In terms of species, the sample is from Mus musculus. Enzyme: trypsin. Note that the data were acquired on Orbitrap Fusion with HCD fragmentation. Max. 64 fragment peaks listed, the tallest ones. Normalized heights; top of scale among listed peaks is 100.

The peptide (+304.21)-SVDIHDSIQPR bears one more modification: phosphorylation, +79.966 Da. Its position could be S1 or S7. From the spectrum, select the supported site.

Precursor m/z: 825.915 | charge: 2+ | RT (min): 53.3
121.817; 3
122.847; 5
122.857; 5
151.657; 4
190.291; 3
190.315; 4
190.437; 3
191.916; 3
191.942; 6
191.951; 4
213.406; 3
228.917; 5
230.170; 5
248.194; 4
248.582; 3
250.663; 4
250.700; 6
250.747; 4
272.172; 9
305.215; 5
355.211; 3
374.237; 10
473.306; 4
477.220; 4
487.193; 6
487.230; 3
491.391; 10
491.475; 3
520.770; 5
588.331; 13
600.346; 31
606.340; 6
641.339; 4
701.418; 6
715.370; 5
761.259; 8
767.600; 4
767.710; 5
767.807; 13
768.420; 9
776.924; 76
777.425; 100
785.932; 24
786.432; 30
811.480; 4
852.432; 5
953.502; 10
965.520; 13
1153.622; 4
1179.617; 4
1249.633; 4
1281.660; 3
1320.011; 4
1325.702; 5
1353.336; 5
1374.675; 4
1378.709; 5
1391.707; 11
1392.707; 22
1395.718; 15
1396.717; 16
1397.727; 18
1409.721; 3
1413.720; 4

Site: S1. Peptide: (+304.21)-S(+79.97)VDIHDSIQPR. Evidence: y5 at 600.346, y7 at 852.432 and y8 at 965.520. Fits S1. Does not fit S7.

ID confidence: 99%
Labelled peaks: 777.43: p-H3PO4++ isotope, 776.92: p-H3PO4++, 600.35: y5, 588.33: b3-H3PO4, 965.52: y8, 953.50: b6-H3PO4, 272.17: y2, 701.42: b4-H3PO4, 852.43: y7, 520.77: b7-H3PO4++, 305.22: tag ion, 715.37: y6, 1179.62: y10, 641.34: b9-H3PO4++, 473.31: b2-H3PO4, 1153.62: b8-H3PO4, 1281.66: b9-H3PO4